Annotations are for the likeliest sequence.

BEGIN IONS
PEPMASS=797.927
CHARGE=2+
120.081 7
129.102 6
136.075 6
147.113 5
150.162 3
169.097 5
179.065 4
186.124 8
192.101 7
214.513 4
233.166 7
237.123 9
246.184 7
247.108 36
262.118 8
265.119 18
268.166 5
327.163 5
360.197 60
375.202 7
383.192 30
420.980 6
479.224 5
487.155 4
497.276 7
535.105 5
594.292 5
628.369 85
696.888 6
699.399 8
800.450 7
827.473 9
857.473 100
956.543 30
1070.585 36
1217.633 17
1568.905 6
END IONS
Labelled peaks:
y1 +K 147.113
y2 +V 246.184
y6 628.369
y7 +A 699.399
y8 +T 800.450
y9 +G 857.473
y10 +V 956.543
y11 +N 1070.585
b2 +YT 265.119
y1-18 129.102
b2-18 247.108
b3-18 360.197
a2 237.123
internal AP 169.097
internal FN 262.118
internal PAV 268.166
internal LFN 375.202
internal PAVD 383.192
Imm-F 120.081
Imm-Y 136.075
Assignment: YTLFNVGTAPAVDVK
How sure: very strong
Runners-up: n/a
Modified residues: none | Theoretical neutral mass: 1593.8403 Da | Cleavages seen: 9 of 14 | Protein: Translocon-associated protein subunit beta (LOC113502129, A0A7E5WF42) | Position in protein: 48-62 | Taxon: Trichoplusia ni | Neutral mass: 1593.839 Da | Order not shown by the fragments: Y1-T2, L3-F4, P10-D13

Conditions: Species listed for the study: Spodoptera frugiperda and Trichoplusia ni. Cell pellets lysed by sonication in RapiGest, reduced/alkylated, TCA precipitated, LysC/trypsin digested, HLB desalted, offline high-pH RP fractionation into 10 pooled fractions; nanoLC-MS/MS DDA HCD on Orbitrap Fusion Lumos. Experimental condition: strain: High Five; material: cells; extract: tryptic peptides, high pH reversed-phase prefractionated; method: MaxQuant Andromeda peak list, HCD FTMS. Proteins were subjected to digestion with trypsin. Note that fragments of known charge are reported as if singly charged.